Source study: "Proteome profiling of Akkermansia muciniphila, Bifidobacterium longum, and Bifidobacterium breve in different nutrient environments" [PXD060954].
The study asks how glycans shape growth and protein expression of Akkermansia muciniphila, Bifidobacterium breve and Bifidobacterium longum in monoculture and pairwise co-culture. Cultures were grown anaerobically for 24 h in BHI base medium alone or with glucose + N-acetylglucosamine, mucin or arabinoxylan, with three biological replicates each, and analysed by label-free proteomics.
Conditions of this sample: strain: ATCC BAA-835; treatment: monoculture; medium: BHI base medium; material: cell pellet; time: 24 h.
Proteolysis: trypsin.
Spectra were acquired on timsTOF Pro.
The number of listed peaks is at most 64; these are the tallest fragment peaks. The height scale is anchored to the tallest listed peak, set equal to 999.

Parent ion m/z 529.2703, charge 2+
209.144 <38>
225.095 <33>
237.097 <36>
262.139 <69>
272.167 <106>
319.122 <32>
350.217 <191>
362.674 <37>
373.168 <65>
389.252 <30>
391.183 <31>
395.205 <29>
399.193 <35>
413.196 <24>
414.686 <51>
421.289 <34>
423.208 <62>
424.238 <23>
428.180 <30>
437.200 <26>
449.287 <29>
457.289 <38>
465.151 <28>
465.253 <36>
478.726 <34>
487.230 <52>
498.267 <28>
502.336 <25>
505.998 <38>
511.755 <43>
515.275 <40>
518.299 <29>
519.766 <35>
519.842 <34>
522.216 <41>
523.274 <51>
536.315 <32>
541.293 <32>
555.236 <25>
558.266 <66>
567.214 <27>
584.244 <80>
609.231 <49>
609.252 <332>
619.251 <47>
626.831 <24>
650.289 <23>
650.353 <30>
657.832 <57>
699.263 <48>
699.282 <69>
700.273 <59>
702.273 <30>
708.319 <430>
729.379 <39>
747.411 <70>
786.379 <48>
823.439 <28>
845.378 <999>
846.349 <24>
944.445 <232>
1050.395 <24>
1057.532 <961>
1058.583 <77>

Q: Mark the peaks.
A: y_2 262.139 | b_3 350.217 | y_3-H2O 373.168 | y_3 391.183 | a_4 421.289 | b_4 449.287 | b_5-H2O 518.299 | y_4 522.216 | b_5 536.315 | y_5 609.252 | y_6 708.319 | y_7 845.378 | y_8 944.445 | parent 1057.532

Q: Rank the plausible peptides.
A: IVHVSMEDK (confidence 99%)

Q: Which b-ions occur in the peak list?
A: b3, b4 and b5.